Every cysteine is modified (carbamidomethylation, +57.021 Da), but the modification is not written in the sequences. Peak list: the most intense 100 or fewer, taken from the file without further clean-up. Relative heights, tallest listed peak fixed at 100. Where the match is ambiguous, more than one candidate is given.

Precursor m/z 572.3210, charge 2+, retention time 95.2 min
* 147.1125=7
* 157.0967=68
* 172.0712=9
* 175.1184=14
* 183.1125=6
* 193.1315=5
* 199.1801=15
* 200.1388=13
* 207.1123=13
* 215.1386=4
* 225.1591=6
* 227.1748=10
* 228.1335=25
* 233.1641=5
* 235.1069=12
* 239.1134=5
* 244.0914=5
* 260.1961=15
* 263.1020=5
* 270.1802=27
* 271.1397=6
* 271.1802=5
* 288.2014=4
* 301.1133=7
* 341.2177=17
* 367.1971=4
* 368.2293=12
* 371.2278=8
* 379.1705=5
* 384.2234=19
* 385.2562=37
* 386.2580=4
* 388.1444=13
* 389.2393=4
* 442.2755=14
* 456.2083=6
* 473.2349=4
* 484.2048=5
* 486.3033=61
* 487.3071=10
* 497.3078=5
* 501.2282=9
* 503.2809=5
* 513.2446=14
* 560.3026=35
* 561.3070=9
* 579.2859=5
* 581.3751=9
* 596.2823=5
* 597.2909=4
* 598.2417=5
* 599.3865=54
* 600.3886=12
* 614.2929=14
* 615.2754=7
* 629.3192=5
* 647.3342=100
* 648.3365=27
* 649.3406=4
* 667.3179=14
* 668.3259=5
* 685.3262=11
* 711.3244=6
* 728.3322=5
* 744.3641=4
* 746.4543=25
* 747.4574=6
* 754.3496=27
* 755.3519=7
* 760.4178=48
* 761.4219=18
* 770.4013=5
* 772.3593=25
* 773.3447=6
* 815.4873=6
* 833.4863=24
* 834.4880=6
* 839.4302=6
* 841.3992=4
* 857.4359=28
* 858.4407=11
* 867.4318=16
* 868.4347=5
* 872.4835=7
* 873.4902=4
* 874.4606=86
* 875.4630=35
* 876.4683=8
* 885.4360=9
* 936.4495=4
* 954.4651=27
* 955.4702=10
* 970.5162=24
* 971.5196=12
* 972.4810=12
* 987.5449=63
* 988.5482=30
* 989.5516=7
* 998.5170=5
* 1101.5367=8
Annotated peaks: y1 +K at 147.1125, y2 +L at 260.1961, y3 +E at 389.2393, y4 +N at 503.2809, y5 +G at 560.3026, y6 +S at 647.3342, y7 +L at 760.4178, y8 +N at 874.4606, y9 +L at 987.5449, b1 +[Carbamyl]-I at 157.0967, b2 +L at 270.1802, b3 +N at 384.2234, b4 +L at 497.3078, y3-H2O at 371.2278, y6-H2O at 629.3192, y8-NH3 at 857.4359, y9-NH3 at 970.5162, b3-NH3 at 367.1971, int GN at 172.0712, int LN-CO at 200.1388, int LN at 228.1335, int NE at 244.0914, int GNE at 301.1133, int LNL at 341.2177, int SGNE at 388.1444, y5+i at 561.3070, y6+i at 648.3365, y6+2i at 649.3406, y7+i at 761.4219, y8-NH3+i at 858.4407, y8+i at 875.4630, y8+2i at 876.4683, y9-NH3+i at 971.5196, y9+i at 988.5482, y9+2i at 989.5516
Best match: [Carbamyl]-ILNLSGNELK (prob. 99%)
PTMs: carbamylation on the N-terminus | Monoisotopic mass: 1142.6295 Da | Mass error: -1.8 ppm | Order not fixed by the main ion series: none

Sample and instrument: organism=Homo sapiens. Sample conditions: strain: NB4; material: cells; medium: RPMI-1640; method: label-free nanoLC-MS/MS, Q Exactive, Top10 HCD. Peptides were generated by digestion with trypsin. Note that fragmentation was by HCD.